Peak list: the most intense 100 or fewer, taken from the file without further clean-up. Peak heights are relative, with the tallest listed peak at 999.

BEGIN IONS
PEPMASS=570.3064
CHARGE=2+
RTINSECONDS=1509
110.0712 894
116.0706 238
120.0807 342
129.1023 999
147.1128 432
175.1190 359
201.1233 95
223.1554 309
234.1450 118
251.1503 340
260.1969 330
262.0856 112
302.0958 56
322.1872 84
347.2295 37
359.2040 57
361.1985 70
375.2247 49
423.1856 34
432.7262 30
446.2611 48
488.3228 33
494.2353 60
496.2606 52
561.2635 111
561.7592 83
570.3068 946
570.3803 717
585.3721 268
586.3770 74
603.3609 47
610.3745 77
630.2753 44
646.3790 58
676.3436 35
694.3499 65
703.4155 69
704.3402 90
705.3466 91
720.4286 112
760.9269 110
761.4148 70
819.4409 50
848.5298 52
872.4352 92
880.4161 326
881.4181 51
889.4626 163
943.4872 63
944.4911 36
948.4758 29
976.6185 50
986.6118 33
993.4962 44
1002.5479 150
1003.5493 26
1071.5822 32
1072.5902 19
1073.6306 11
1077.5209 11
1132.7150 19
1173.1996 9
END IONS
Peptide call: HLQDSLADLK [very high, 99%]
Error: +0.0 ppm; Intensity explained: 59%; Bonds covered: 7 of 9; Protein's organism: Homo sapiens; Neutral mass: 1138.598 Da; Residues whose order the peaks leave open: Q3-D4, S5-L6
Ions assigned: 110.0712 [imm H], 129.1023 [y(1)-H2O], 147.1128 [y(1)], 201.1233 [SL internal], 223.1554 [a(2)], 251.1503 [b(2)], 260.1969 [y(2)], 361.1985 [b(3)-H2O], 375.2247 [y(3)], 446.2611 [y(4)], 494.2353 [b(4)], 570.3068 [parent(2+)], 646.3790 [y(6)], 676.3436 [b(6)-H2O], 694.3499 [b(6)], 872.4352 [y(8)-NH3], 880.4161 [b(8)], 881.4181 [b(8) iso1], 889.4626 [y(8)], 993.4962 [b(9)], 1002.5479 [y(9)], 1003.5493 [y(9) iso1]

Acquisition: The material is from Homo sapiens. Protease for the digest: trypsin. Fragmentation by HCD.